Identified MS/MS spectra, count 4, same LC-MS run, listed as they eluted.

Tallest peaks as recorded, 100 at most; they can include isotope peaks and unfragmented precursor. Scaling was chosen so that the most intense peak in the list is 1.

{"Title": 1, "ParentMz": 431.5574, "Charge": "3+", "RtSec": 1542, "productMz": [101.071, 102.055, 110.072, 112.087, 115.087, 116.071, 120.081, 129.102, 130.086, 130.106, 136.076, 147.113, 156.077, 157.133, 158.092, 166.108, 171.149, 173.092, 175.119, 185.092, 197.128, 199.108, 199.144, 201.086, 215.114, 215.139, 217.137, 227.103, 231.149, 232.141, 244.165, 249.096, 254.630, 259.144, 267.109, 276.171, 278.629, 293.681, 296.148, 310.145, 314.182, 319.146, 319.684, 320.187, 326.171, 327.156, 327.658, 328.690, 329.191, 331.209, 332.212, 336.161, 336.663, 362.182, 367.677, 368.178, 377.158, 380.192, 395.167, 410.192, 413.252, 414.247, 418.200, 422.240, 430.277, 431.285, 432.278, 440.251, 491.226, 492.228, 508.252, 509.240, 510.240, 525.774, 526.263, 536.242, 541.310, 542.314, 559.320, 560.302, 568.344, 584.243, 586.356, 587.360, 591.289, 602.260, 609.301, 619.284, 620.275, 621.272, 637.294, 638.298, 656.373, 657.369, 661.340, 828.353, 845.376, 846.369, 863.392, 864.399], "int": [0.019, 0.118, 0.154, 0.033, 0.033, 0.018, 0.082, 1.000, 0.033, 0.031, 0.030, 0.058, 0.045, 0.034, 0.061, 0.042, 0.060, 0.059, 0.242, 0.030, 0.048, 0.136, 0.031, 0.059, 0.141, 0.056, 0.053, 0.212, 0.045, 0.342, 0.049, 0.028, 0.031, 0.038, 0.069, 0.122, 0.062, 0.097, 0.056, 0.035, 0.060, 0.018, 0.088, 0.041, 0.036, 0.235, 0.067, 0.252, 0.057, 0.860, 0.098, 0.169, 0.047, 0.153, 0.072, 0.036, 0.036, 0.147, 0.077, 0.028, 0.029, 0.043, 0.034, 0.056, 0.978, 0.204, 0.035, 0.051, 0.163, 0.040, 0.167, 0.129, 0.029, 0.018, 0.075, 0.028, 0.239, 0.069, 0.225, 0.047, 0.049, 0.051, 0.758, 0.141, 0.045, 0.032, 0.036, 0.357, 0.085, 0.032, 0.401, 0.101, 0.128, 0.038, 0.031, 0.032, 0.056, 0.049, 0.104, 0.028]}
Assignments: 175.119 [y1 +R] | 232.141 [y2 +G] | 331.209 [y3 +V] | 166.108 [y3++] | 559.320 [y5 +EV] | 656.373 [y6 +P] | 328.690 [y6++] | 525.774 [y9++ +HEQ] | 380.192 [b3 +EIH] | 509.240 [b4 +E] | 637.294 [b5 +Q] | 367.677 [b6++ +P] | 863.392 [b7 +E] | 158.092 [y1-NH3] | 215.114 [y2-NH3] | 314.182 [y3-NH3] | 413.252 [y4-NH3] | 541.310 [y5-H2O] | 319.684 [y6-H2O++] | 362.182 [b3-H2O] | 491.226 [b4-H2O] | 619.284 [b5-H2O] | 310.145 [b5-H2O++] | 845.376 [b7-H2O] | 846.369 [b7-NH3] | 102.055 [a1] | 215.139 [a2] | 609.301 [a5] | 171.149 [VV-CO internal] | 199.108 [PE-CO internal] | 199.144 [VV internal] | 227.103 [PE internal] | 249.096 [HE-H2O internal] | 267.109 [HE internal] | 326.171 [PEV internal] | 377.158 [HEQ-H2O internal] | 395.167 [HEQ internal] | 508.252 [IHEQ internal] | 101.071 [Imm-Q] | 110.072 [Imm-H] | 112.087 [Imm-R-NH3] | 320.187 [y6-H2O++ isotope] | 329.191 [y6++ isotope] | 332.212 [y3 isotope] | 368.178 [b6++ isotope] | 492.228 [b4-H2O isotope] | 510.240 [b4 isotope] | 542.314 [y5-H2O isotope] | 638.298 [b5 isotope] | 864.399 [b7 isotope]
Interpretation: EIHEQPEVVGR, very strong, 99%
Theoretical neutral mass: 1291.6521 Da; Stretches of unproven order: E1-I2

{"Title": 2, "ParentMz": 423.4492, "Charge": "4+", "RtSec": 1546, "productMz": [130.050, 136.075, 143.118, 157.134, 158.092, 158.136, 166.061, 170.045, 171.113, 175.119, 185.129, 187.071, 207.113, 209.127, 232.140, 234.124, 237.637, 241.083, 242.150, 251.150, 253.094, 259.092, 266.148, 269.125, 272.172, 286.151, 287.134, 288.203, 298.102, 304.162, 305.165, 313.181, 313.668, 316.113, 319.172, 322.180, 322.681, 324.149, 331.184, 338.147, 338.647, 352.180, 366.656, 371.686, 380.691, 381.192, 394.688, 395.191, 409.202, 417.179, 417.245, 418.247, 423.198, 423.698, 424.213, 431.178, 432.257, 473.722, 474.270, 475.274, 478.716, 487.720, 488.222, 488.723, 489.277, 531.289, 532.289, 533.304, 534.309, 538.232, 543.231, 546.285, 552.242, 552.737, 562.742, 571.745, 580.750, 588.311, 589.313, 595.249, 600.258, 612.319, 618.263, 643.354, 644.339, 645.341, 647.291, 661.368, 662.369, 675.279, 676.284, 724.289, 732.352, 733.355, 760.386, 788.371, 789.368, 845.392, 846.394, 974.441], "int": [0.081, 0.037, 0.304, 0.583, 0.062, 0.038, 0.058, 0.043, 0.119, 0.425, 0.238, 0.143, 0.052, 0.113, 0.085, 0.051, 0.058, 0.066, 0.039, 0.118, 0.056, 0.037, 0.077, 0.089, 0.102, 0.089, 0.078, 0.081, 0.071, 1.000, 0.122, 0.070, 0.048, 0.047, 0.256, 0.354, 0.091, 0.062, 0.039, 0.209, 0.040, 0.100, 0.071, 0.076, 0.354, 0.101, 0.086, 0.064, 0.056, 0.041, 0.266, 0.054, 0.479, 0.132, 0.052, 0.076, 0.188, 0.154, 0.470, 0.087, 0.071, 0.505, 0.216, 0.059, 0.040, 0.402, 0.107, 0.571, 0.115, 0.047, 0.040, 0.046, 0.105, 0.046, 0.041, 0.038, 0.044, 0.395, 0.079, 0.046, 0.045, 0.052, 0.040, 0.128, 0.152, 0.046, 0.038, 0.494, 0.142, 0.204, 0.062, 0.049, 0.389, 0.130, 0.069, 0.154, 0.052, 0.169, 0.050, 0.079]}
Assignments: 175.119 [y1 +R] | 304.162 [y2 +E] | 417.245 [y3 +I] | 209.127 [y3++] | 474.270 [y4 +G] | 237.637 [y4++] | 531.289 [y5 +G] | 266.148 [y5++] | 588.311 [y6 +G] | 251.150 [b2 +IH] | 618.263 [b5 +DHD] | 675.279 [b6 +G] | 338.147 [b6++] | 788.371 [b7 +L] | 394.688 [b7++] | 845.392 [b8 +G] | 974.441 [b9 +E] | 487.720 [b9++] | 552.242 [b10++ +E] | 580.750 [b11++ +G] | 158.092 [y1-NH3] | 286.151 [y2-H2O] | 287.134 [y2-NH3] | 600.258 [b5-H2O] | 478.716 [b9-H2O++] | 543.231 [b10-H2O++] | 571.745 [b11-H2O++] | 647.291 [a6] | 143.118 [GL-CO internal] | 171.113 [GL internal] | 187.071 [GE internal] | 241.083 [EE-H2O internal] | 253.094 [HD internal] | 259.092 [EE internal] | 298.102 [GEE-H2O internal] | 316.113 [GEE internal] | 423.198 [HDGL internal] | 305.165 [y2 isotope] | 338.647 [b6++ isotope] | 395.191 [b7++ isotope] | 418.247 [y3 isotope] | 475.274 [y4 isotope] | 488.222 [b9++ isotope] | 488.723 [b9++ 2nd isotope] | 532.289 [y5 isotope] | 589.313 [y6 isotope] | 676.284 [b6 isotope] | 789.368 [b7 isotope] | 846.394 [b8 isotope]
Interpretation: IHDHDGLGEEGGGIER, very strong, 99%
Theoretical neutral mass: 1689.7707 Da; Stretches of unproven order: I1-H2, D3-D5

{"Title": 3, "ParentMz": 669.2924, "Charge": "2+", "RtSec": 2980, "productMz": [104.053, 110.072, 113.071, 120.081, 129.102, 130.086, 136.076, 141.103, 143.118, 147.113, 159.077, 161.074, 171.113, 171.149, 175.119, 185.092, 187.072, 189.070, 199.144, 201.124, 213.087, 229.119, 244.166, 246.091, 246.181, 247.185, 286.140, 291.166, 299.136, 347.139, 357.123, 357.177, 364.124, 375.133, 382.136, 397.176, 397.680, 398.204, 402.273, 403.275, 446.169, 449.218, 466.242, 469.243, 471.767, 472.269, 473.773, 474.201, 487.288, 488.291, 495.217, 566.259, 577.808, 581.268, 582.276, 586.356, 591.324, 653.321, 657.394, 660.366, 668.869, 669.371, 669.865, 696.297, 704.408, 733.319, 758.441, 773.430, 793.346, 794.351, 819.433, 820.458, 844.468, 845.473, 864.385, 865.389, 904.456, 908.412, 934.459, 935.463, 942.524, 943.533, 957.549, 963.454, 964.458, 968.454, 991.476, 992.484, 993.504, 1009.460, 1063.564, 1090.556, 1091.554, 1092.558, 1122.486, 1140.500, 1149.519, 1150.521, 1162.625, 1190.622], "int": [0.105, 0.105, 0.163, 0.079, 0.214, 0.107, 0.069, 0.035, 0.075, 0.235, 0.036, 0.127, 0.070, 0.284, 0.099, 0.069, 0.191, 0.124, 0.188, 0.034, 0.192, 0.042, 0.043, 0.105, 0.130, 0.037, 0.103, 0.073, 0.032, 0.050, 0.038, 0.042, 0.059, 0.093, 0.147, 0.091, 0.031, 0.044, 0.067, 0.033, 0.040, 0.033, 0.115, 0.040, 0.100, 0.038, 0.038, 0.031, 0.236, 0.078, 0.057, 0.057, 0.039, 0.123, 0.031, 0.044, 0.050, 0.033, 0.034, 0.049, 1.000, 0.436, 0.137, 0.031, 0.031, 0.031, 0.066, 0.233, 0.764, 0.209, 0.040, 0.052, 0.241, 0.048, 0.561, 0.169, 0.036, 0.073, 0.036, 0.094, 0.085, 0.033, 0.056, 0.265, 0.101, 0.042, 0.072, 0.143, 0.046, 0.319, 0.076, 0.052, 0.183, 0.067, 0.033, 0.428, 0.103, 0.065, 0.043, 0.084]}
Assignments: 175.119 [y1 +R] | 466.242 [y4 +FSG] | 581.268 [y5 +D] | 696.297 [y6 +D] | 793.346 [y7 +P] | 397.176 [y7++] | 864.385 [y8 +A] | 963.454 [y9 +V] | 1149.519 [y11 +GE] | 189.070 [b2 +GM] | 246.091 [b3 +G] | 375.133 [b4 +E] | 474.201 [b5 +V] | 449.218 [y4-NH3] | 566.259 [y11-H2O++] | 357.123 [b4-H2O] | 161.074 [a2] | 347.139 [a4] | 286.140 [GEV internal] | 357.177 [GEVA internal] | 104.053 [Imm-M] | 120.081 [Imm-F] | 397.680 [y7++ isotope] | 582.276 [y5 isotope] | 794.351 [y7 isotope] | 865.389 [y8 isotope] | 964.458 [y9 isotope] | 1150.521 [y11 isotope]
Interpretation: GMGEVAPDDFSGR, very strong, 99%
Theoretical neutral mass: 1336.5718 Da; Stretches of unproven order: G1-M2, F10-G12
Probable second peptide in the scan: RYSALIDDGVVK [z=2] - 147.113 [y1] | 246.181 [y2] | 402.273 [y4] | 591.324 [b5] | 704.408 [b6] | 819.433 [b7] | 934.459 [b8] | 1090.556 [b10]

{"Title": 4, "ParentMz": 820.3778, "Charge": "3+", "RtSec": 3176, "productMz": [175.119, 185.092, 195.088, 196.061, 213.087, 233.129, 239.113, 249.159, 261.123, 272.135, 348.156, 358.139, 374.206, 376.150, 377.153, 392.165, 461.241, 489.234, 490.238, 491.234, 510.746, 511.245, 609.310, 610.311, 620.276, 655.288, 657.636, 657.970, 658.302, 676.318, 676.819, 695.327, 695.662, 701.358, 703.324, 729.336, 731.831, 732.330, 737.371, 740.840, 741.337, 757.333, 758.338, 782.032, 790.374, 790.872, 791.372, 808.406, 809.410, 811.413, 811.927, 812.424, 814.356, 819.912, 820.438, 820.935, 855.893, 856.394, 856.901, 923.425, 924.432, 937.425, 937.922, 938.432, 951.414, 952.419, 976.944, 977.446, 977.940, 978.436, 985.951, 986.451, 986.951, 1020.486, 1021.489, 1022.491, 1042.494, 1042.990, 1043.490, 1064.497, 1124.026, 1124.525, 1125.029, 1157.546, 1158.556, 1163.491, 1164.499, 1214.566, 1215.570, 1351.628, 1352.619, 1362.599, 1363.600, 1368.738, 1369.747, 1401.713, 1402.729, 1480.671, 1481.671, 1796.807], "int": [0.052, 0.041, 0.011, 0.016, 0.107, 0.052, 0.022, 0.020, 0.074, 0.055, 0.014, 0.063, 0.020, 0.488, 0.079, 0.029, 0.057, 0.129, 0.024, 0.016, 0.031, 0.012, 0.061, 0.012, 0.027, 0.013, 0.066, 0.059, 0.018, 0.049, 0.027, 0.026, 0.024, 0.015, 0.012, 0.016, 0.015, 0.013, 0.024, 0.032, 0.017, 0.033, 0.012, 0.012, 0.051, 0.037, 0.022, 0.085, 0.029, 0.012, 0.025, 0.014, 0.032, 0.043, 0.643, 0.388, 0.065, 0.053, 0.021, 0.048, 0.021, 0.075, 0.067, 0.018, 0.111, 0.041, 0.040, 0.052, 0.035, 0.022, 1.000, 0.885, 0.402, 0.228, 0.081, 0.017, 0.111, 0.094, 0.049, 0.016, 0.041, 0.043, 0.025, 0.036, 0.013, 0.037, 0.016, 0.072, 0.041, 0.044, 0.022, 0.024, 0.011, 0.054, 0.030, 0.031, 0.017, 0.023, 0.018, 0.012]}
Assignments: 175.119 [y1 +R] | 609.310 [y5] | 737.371 [y7 +GA] | 808.406 [y8 +A] | 1020.486 [y10 +PD] | 510.746 [y10++] | 1157.546 [y11 +H] | 1214.566 [y12 +G] | 1351.628 [y13 +H] | 676.318 [y13++] | 1480.671 [y14 +E] | 740.840 [y14++] | 790.374 [y15++ +V] | 855.893 [y16++ +M] | 937.425 [y17++ +Y] | 985.951 [y18++ +P] | 1042.494 [y19++ +L] | 695.327 [y19+++] | 1124.026 [y20++ +Y] | 782.032 [y21+++ +P] | 213.087 [b2 +DP] | 376.150 [b3 +Y] | 489.234 [b4 +L] | 731.831 [y14-H2O++] | 976.944 [y18-H2O++] | 358.139 [b3-H2O] | 185.092 [a2] | 348.156 [a3] | 461.241 [a4] | 195.088 [HG internal] | 233.129 [PY-CO internal] | 261.123 [PY internal] | 374.206 [PYL internal] | 392.165 [PYM internal] | 491.234 [PYMV internal] | 620.276 [PYMVE internal] | 757.333 [PYMVEH internal] | 377.153 [b3 isotope] | 490.238 [b4 isotope] | 511.245 [y10++ isotope] | 610.311 [y5 isotope] | 676.819 [y13++ isotope] | 695.662 [y19+++ isotope] | 732.330 [y14-H2O++ isotope] | 741.337 [y14++ isotope] | 758.338 [PYMVEH internal isotope] | 790.872 [y15++ isotope] | 791.372 [y15++ 2nd isotope] | 809.410 [y8 isotope] | 856.394 [y16++ isotope] | 856.901 [y16++ 2nd isotope] | 937.922 [y17++ isotope] | 938.432 [y17++ 2nd isotope] | 977.446 [y18-H2O++ isotope] | 977.940 [y18-H2O++ 2nd isotope] | 978.436 [y18-H2O++ 3rd isotope] | 986.451 [y18++ isotope] | 986.951 [y18++ 2nd isotope] | 1021.489 [y10 isotope] | 1022.491 [y10 2nd isotope] | 1042.990 [y19++ isotope] | 1043.490 [y19++ 2nd isotope] | 1124.525 [y20++ isotope] | 1125.029 [y20++ 2nd isotope] | 1158.556 [y11 isotope] | 1215.570 [y12 isotope] | 1481.671 [y14 isotope]
Interpretation: DPYLPYMVEHGHPDAGAPAHER, very strong, 99%
Theoretical neutral mass: 2458.1124 Da; Stretches of unproven order: P13-D14, G16-A17, P18-E21

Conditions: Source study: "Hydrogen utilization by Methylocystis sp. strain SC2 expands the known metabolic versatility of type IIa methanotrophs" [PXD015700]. Source organism: Methylocystis hydrogenophila. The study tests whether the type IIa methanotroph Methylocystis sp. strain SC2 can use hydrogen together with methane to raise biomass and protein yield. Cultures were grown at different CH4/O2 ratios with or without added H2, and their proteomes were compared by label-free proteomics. Recorded for this sample: strain: SC2; material: cells. The digestion used trypsin. The measurements were made on Q Exactive.